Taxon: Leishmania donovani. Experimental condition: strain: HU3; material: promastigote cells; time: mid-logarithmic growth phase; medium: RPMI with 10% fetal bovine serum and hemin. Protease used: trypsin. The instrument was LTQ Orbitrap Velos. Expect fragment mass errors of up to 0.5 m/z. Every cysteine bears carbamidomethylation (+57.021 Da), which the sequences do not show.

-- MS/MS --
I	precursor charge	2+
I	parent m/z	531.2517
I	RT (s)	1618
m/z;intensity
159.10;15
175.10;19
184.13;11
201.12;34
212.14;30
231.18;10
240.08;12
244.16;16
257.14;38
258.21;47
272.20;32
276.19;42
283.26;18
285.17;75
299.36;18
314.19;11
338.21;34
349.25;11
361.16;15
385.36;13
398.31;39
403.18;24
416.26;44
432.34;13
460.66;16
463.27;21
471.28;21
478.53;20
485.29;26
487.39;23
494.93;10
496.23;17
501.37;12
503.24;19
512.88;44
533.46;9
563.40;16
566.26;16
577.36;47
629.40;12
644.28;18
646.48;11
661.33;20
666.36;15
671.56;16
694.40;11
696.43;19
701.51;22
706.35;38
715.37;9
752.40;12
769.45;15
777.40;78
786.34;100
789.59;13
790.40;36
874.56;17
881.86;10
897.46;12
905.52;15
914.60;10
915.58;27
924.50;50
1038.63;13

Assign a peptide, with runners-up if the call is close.
HFAEVSDEK - firm

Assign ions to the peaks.
- y2, 276.19
- y5, 577.36
- y6, 706.35
- y7, 777.40
- y8, 924.50
- b2, 285.17
- b4, 485.29
- b7, 786.34
- y2-18, 258.21
- b3-18, 338.21
- b5-18, 566.26
- b8-18, 897.46
- a2, 257.14